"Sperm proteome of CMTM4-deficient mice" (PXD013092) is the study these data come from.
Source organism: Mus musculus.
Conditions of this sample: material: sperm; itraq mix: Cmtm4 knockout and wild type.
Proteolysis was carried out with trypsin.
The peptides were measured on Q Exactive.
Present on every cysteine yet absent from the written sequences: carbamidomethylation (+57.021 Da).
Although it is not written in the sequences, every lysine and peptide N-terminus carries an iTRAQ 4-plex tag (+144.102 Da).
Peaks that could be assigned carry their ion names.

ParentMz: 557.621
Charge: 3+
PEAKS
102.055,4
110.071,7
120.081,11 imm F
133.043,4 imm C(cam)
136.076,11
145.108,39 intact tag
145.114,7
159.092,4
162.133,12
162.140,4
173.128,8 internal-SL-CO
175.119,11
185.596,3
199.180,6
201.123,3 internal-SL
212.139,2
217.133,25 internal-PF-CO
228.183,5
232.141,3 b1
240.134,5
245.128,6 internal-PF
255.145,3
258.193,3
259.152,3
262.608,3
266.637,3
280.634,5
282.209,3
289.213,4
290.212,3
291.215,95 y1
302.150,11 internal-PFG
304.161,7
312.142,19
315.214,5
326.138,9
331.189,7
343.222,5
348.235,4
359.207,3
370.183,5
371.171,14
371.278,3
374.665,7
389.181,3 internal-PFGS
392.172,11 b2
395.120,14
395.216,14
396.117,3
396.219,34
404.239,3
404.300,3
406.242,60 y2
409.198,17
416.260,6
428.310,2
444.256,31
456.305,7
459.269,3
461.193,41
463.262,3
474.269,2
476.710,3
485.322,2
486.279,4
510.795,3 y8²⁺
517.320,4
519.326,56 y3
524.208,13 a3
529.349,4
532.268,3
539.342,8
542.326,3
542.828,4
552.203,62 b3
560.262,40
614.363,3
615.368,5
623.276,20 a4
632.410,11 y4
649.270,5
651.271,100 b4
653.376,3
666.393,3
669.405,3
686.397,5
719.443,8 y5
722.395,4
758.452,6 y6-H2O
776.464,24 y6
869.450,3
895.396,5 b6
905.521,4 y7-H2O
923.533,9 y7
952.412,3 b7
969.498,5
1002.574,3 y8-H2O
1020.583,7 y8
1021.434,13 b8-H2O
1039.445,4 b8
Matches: {"SCCVPFGSLIDK": 0.99}
PTMs: only the fixed ones; Chemical formula: C67[13C]6H119N17[15N]2O21S2; Backbone bonds with an ion: 11 of 11; Source protein: Patched domain-containing protein 3 (Ptchd3, Q0EEE2); Position in protein: 521-532